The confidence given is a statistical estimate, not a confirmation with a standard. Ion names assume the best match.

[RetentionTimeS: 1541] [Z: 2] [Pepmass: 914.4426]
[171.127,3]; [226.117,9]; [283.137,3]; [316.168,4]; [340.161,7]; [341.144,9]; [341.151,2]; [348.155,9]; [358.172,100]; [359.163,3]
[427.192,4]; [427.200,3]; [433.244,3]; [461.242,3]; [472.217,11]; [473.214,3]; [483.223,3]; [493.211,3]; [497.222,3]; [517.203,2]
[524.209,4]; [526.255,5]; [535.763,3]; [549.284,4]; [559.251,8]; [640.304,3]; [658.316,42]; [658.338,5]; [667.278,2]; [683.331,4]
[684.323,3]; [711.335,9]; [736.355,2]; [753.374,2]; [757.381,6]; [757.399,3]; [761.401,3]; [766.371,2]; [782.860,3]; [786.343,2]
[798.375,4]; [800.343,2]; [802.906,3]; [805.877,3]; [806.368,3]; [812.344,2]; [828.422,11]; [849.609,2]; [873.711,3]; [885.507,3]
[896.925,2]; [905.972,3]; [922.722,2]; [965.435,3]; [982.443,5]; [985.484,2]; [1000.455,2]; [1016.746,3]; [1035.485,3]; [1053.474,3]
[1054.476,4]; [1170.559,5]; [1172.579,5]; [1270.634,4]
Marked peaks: 358.172 -> y3+, 472.217 -> y4+, 559.251 -> y5+, 658.316 -> y6+, 757.381 -> y7+, 828.422 -> y8+, 461.242 -> b4+, 711.335 -> b6+, 798.375 -> b7+, 1000.455 -> b9+, 1170.559 -> b11+, 340.161 -> y3-H2O+, 341.144 -> y3-NH3+, 640.304 -> y6-H2O+, 982.443 -> b9-H2O+, 1053.474 -> b10-H2O+, 433.244 -> a4+, 226.117 -> int. PQ, 348.155 -> int. SPY, 427.192 -> int. SNPQ, 1054.476 -> b10-H2O+ isotope
Ranked matches:
#1 LSPYSYSTTAVVSNPQN (near certain, 99%)
Mods: none
Formula: C80H122N20O29
Calculated mass: 1826.8687 Da
Precursor error: +1.1 ppm
Bond coverage: 9 of 16
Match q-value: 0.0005
Precursor neutral mass: 1826.871 Da

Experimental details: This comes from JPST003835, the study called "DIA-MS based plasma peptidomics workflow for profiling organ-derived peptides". Source organism: Mus musculus. Experimental condition: material: plasma; extract: endogenous peptide extract. Digestion: none; peptides measured without protease treatment. Which instrument? timsTOF HT.